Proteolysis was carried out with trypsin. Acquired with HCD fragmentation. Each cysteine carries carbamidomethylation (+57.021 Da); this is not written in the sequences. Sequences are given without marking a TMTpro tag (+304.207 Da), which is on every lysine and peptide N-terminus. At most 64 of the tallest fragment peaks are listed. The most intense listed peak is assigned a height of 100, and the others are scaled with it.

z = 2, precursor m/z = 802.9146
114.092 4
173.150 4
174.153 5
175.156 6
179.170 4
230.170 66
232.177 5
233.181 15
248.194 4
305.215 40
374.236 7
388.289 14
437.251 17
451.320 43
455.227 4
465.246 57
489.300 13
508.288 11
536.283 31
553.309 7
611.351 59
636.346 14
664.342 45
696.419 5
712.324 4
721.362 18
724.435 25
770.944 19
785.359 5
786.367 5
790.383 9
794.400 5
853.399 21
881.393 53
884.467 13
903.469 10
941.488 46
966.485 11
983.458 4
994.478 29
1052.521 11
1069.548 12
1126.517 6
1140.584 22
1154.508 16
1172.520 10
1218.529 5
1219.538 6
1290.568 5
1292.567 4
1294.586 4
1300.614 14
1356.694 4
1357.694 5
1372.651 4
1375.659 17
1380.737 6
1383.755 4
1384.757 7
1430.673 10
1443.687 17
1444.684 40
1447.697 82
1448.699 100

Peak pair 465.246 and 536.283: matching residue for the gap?
Delta = 71.037; match: alanine (A) (residue mass 71.037).

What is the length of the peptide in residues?
8 residues in total.

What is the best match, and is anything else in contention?
1. CAQGCICK: near certain

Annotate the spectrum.
- 611.351: y2
- 465.246: b1
- 881.393: b5
- 941.488: y5
- 664.342: b3
- 451.320: y1
- 305.215: tag ion
- 536.283: b2
- 994.478: b6
- 724.435: y3
- 1140.584: y7
- 853.399: a5
- 721.362: b4
- 437.251: a1
- 1154.508: b7
- 636.346: a3
- 884.467: y4
- 1069.548: y6
- 966.485: a6
- 1052.521: y6-NH3
- 508.288: a2
- 1126.517: a7
- 794.400: parent-NH3++

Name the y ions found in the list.
y1, y2, y3, y4, y5, y6 and y7.

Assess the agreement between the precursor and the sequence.
Compared with the calculated m/z (802.9138), the error amounts to +1.0 ppm.

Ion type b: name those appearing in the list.
b1, b2, b3, b4, b5, b6 and b7.

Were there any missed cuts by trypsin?
No missed sites.